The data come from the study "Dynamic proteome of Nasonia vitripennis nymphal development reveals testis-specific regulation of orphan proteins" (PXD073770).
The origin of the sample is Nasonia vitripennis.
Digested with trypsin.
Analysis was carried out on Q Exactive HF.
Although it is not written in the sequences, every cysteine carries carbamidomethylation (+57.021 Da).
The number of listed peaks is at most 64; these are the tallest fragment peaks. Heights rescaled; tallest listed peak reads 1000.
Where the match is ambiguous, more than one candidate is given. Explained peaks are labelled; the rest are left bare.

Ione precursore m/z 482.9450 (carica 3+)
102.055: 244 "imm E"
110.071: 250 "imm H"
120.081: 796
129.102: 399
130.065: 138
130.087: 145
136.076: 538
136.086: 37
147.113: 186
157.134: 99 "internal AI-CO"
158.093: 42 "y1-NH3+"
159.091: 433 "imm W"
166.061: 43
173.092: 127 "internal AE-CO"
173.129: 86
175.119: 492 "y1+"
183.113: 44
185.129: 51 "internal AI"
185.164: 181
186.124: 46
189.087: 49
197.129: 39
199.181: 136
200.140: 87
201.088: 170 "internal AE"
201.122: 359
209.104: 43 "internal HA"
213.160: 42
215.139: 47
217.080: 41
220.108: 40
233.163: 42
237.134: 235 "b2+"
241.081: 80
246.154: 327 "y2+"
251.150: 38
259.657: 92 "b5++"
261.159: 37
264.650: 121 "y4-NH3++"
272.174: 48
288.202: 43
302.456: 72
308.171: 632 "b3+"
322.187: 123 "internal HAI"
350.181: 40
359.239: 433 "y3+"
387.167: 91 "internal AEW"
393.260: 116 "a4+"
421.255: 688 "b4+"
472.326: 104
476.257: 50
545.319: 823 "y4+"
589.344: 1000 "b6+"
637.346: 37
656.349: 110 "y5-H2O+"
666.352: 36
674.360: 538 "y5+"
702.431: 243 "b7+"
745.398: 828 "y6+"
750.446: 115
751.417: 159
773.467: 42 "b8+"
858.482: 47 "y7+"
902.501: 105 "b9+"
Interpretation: VHAIPAIAEWIAR
Certainty: 0.99
Other possibilities: n/a
PTMs: none
Calculated mass: 1445.8143 Da
Error: -0.8 ppm
Intensity explained: 66%
Cleavages seen: 11 of 12
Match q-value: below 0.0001
Protein's organism: Nasonia vitripennis